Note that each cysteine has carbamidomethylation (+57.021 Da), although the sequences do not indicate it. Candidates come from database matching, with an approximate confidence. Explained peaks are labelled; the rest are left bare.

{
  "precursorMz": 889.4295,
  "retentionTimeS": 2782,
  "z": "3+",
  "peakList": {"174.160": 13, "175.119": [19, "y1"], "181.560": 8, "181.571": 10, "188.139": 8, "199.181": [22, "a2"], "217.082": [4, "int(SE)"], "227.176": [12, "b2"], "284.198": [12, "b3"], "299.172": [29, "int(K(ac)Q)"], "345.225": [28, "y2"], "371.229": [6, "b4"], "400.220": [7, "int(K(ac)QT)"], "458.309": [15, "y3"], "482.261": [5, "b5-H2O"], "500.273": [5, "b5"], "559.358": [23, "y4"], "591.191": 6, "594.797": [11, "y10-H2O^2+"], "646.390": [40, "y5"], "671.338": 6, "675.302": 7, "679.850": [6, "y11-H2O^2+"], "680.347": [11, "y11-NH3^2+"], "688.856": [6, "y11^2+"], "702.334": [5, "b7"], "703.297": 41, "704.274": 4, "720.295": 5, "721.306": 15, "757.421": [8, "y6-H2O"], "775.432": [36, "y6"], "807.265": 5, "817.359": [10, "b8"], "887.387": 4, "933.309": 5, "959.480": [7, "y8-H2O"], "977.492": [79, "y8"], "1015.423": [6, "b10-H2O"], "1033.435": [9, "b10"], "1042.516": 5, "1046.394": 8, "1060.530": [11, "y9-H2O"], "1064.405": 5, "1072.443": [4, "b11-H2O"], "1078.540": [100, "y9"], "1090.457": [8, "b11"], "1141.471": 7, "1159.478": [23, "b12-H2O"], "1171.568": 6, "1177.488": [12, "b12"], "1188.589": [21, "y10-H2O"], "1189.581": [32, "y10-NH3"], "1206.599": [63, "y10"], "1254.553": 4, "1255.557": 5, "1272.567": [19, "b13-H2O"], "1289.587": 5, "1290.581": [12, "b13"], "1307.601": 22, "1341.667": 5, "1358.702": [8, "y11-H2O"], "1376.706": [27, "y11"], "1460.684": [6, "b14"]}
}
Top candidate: LLGSESDDSEGSIK(ac)QTSDESTIK(ac)R
Confidence: 0.90
Other possibilities: nothing close
Precursor mass error: +3.8 ppm
Matched intensity: 79%
Bonds covered: 19 of 23
Neutral mass: 2665.267 Da

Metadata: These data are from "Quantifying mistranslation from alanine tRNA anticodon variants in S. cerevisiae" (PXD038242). Sample from Saccharomyces cerevisiae. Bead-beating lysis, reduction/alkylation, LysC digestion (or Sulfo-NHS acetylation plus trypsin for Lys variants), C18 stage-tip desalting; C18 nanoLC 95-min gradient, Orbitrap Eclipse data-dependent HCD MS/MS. The sample: material: cells; medium: medium lacking leucine and uracil. Cleavage enzyme: trypsin. Acquired on Orbitrap Eclipse with HCD.